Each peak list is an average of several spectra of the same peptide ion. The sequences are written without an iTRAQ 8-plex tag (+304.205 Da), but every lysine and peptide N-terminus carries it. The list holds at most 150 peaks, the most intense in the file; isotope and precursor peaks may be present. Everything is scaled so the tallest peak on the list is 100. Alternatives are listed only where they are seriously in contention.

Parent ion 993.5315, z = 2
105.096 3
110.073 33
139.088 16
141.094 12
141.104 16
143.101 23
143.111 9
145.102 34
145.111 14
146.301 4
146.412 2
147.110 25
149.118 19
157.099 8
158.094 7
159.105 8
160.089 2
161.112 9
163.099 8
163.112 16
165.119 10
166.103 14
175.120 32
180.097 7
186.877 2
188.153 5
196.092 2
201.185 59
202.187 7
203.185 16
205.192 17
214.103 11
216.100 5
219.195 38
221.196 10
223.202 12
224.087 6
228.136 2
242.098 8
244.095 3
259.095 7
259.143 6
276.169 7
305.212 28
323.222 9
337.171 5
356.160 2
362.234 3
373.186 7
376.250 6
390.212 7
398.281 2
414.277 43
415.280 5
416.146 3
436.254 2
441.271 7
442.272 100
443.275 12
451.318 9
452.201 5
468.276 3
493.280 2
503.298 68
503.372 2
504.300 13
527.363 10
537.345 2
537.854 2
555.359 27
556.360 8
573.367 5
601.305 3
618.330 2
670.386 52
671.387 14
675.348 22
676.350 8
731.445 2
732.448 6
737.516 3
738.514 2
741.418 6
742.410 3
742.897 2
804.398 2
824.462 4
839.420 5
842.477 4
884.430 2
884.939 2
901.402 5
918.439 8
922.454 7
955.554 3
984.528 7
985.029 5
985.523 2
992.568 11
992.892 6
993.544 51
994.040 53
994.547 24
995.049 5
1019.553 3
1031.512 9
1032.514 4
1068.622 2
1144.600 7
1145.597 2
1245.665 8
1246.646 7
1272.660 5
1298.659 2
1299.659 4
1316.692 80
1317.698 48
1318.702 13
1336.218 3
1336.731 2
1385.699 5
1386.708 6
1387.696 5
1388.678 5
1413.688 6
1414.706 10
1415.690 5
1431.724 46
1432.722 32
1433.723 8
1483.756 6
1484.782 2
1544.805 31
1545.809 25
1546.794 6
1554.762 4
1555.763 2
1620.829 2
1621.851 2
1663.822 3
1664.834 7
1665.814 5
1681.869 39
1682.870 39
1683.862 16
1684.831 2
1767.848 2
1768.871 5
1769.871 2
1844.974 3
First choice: HLN[Deamidated]ATIINEGDINTR
Certainty: near certain
Next best: none
Modified residues: deamidation on N3; Elemental formula: C77[13C]7H140N25[15N]O29; Calculated mass: 1985.0485 Da; Explained intensity: 59%; Bond coverage: 14 of 14; Protein: Phosphate acetyltransferase (pta, P0A9M8); Protein positions: 238-252
Fragment assignments: imm(H) = 110.073, y1-17 = 158.094, y1 = 175.120, int. NT = 216.100, int. IN = 228.136, int. NE = 244.095, y2-17 = 259.143, y2 = 276.169, cleaved tag = 305.212, y3-17 = 373.186, y3 = 390.212, a1 = 414.277, a1 M+1 = 415.280, int. NEGD = 416.146, b1 = 442.272, b1 M+1 = 443.275, y4 = 503.298, y4 M+1 = 504.300, a2 = 527.363, b2-18 = 537.345, b2 = 555.359, b2 M+1 = 556.360, y5-17 = 601.305, y5 = 618.330, b3 = 670.386, b3 M+1 = 671.387, y6 = 675.348, y6 M+1 = 676.350, b4 = 741.418, b11^2+ = 742.410, y7 = 804.398, b5-18 = 824.462, b5 = 842.477, y8-17 = 901.402, y8 = 918.439, b6 = 955.554, precursor-18^2+ = 984.528, precursor-18^2+ M+1 = 985.029, precursor-18^2+ M+2 = 985.523, precursor^2+ = 993.544, precursor^2+ M+1 = 994.040, precursor^2+ M+2 = 994.547, precursor^2+ M+3 = 995.049, y9 = 1031.512, y9 M+1 = 1032.514, b7 = 1068.622, y10 = 1144.600, y10 M+1 = 1145.597, y11 = 1245.665, y12-18 = 1298.659, y12-17 = 1299.659, y12 = 1316.692, y12 M+1 = 1317.698, y12 M+2 = 1318.702, y13-18 = 1413.688, y13-17 = 1414.706, y13-17 M+1 = 1415.690, y13 = 1431.724, y13 M+1 = 1432.722, y13 M+2 = 1433.723, b11 = 1483.756, b11 M+1 = 1484.782, y14 = 1544.805, y14 M+1 = 1545.809, y14 M+2 = 1546.794

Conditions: Sample from Escherichia coli. Fragmentation was carried out by HCD.